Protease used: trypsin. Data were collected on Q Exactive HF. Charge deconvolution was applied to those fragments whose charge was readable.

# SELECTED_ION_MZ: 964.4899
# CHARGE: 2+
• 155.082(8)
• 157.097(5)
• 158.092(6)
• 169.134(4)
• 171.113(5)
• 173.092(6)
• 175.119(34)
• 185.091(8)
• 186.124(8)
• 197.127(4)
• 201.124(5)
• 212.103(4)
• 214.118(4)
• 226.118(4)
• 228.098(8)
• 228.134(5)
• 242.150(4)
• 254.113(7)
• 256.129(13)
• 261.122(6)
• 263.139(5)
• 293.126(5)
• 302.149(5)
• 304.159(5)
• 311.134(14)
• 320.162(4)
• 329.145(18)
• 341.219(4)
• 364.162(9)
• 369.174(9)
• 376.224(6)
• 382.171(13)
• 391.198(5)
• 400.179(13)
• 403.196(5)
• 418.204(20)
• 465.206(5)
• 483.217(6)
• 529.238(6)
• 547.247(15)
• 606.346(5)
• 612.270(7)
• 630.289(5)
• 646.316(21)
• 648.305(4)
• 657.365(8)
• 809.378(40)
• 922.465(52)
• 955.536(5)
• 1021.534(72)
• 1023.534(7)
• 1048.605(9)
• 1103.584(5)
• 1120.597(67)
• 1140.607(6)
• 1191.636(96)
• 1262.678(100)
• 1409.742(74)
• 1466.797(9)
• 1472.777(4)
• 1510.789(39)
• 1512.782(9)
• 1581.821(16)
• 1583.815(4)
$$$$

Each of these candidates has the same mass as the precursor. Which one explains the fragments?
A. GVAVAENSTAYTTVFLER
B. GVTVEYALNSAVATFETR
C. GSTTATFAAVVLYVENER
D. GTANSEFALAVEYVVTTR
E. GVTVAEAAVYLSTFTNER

C
Matching the b and y ions to the spectrum gives 4 for A, 2 for B, 14 for C, 1 for D and 7 for E.

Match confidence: very high
Peaks accounted for: 1262.678: y11; 1191.636: y10; 1409.742: y12; 1021.534: y8; 1120.597: y9; 922.465: y7; 809.378: y6; 1510.789: b15; 175.119: y1; 646.316: y5; 418.204: y3; 329.145: b4-H2O; 1581.821: y14; 547.247: y4; 400.179: b5-H2O; 228.098: b3-H2O; 155.082: int(TA-H2O); 376.224: int(VLY); 529.238: y4-H2O; 158.092: y1-NH3; 173.092: int(TA); 391.198: int(ATFA); 302.149: int(ATF-H2O); 304.159: y2; 1103.584: y9-NH3; 171.113: int(AV); 263.139: int(YV); 320.162: int(ATF); 242.150: int(AAV); 341.219: int(AAVV); 648.305: b7-H2O